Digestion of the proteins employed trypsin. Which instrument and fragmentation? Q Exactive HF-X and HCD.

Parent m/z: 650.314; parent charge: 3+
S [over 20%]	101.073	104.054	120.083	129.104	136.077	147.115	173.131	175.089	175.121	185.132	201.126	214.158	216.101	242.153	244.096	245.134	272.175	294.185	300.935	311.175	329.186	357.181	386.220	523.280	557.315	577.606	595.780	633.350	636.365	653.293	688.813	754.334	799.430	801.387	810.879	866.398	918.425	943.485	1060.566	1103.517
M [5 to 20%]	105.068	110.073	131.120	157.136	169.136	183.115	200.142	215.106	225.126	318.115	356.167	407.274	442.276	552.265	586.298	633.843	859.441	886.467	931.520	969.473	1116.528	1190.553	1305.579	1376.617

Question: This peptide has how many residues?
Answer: The peptide is 17 residues long.

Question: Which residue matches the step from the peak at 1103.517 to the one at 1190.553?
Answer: Observed 87.036, residue mass 87.032, matched to serine (S).

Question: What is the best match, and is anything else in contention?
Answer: ISQLMADSC(cam)GSYLHNPR
Confidence: 99%

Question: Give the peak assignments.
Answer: 175.12 y(1); 272.18 y(2); 386.22 y(3); 523.28 y(4); 636.37 y(5); 799.43 y(6); 886.47 y(7); 943.49 y(8); 1103.52 y(9); 552.27 y(9)++; 1190.55 y(10); 595.78 y(10)++; 1305.58 y(11); 653.29 y(11)++; 1376.62 y(12); 688.81 y(12)++; 754.33 y(13)++; 810.88 y(14)++; 918.43 y(16)++; 201.13 b(2); 329.19 b(3); 442.28 b(4); 866.40 y(15)-NH3++; 183.12 b(2)-H2O; 311.18 b(3)-H2O; 173.13 a(2); 214.16 int(QL-CO); 216.10 int(SQ); 242.15 int(QL); 245.13 int(LM); 318.12 int(MAD); 101.07 Q immonium; 104.05 M immonium; 110.07 H immonium; 136.08 Y immonium